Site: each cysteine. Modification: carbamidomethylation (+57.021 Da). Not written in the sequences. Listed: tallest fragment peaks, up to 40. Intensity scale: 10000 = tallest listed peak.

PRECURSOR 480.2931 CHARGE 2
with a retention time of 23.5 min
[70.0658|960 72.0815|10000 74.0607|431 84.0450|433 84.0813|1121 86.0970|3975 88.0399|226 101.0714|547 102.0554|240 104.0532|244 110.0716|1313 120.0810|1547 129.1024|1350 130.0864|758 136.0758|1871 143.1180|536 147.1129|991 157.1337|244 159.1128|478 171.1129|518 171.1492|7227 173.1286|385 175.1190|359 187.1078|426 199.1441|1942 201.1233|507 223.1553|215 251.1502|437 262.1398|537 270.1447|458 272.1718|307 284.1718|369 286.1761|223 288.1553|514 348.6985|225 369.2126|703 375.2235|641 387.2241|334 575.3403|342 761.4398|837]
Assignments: 147.1129 y1 +K, 262.1398 y2 +D, 375.2235 y3 +L, 575.3403 y5 +TV, 761.4398 y7 +SV, 199.1441 b2 +VV, 286.1761 b3 +S, 129.1024 y1-H2O, 130.0864 y1-NH3, 171.1492 a2, 159.1128 VS-CO internal, 173.1286 VT-CO internal, 187.1078 VS internal, 201.1233 VT internal, 270.1447 SVT-H2O internal, 288.1553 SVT internal, 387.2241 VSVT internal, 72.0815 imm V, 74.0607 imm T, 84.0813 imm K-NH3, 86.0970 imm L/I, 88.0399 imm D
Possible sequences:
1. VVSVTVLDK (prob. 99%)
Mods: none | Elemental formula: C43H78N10O14 | Intensity explained: 75% | Source protein: FAD:protein FMN transferase (VSAL_I0955, B6EIC9) | Residues: 283-291 | Stretches of unproven order: T5-V6

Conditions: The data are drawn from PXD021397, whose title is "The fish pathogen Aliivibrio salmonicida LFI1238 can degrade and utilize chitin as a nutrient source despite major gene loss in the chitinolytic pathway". Material from Aliivibrio salmonicida LFI1238 was analysed. Experimental condition: strain: LFI1238; medium: minimal medium with 1% beta-chitin as sole carbon source; time: mid-exponential phase. The protease used was trypsin. Recorded with HCD fragmentation (instrument: Q Exactive).